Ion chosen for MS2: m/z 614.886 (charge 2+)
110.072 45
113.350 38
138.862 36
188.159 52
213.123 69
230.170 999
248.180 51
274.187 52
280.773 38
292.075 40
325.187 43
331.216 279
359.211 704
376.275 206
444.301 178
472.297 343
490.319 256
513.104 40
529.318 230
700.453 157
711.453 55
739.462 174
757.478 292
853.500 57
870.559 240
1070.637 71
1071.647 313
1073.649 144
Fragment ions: 230.170 is intact tag, 325.187 is internal PLN, 331.216 is a1, 359.211 is b1, 376.275 is y1, 444.301 is a2, 472.297 is b2, 490.319 is y2, 529.318 is b3, 700.453 is y4, 739.462 is b5, 757.478 is y5, 853.500 is b6, 870.559 is y6
Sequence: [TMT6plex]-ELGPLNK[TMT6plex] [98%]
Explained intensity: 80% | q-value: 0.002 | Organism: Homo sapiens | Precursor neutral mass: 1227.757 Da | Cleavage: one end was not made by the enzyme | Order taken from the database: P4-L5

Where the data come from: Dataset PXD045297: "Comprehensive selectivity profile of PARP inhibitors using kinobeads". The sample was prepared from Homo sapiens. Sample details: material: lysate mix of HEK293, K-562, HepG2 cells and placenta; method: kinobeads pull-down, TMT labelled. Proteins were digested with trypsin.